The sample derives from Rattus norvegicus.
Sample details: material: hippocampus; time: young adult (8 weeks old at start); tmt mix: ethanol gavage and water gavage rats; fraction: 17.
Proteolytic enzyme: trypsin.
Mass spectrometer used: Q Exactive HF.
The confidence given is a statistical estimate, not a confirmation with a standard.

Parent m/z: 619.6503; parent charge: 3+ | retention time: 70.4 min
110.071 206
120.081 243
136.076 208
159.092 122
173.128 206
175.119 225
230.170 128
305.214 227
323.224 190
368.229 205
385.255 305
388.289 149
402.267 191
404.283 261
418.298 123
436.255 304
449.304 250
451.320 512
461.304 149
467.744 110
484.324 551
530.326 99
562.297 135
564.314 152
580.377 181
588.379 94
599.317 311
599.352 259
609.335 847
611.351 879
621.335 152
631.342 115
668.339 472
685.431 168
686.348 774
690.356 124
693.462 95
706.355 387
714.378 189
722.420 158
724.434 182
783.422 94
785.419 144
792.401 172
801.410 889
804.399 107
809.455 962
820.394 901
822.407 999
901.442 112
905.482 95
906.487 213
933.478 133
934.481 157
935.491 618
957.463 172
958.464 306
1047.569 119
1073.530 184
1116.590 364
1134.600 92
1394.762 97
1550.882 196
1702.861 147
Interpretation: (+304.21)-MYSVDGVSDDVPIR
How sure: 99%
Modifications: a TMTpro tag on the N-terminus
Calculated mass: 1855.9311 Da
Bonds covered: 11 of 13
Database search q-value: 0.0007
Order taken from the database: D5-G6, P12-I13
Fragment annotation: 136.076 imm. Y | 175.119 y1+ | 305.214 whole tag | 368.229 y3-NH3+ | 385.255 y3+ | 436.255 b1+ | 484.324 y4+ | 599.317 b2+ | 599.352 y5+ | 668.339 b3-H2O+ | 686.348 b3+ | 714.378 y6+ | 785.419 b4+ | 801.410 y7+ | 957.463 b6+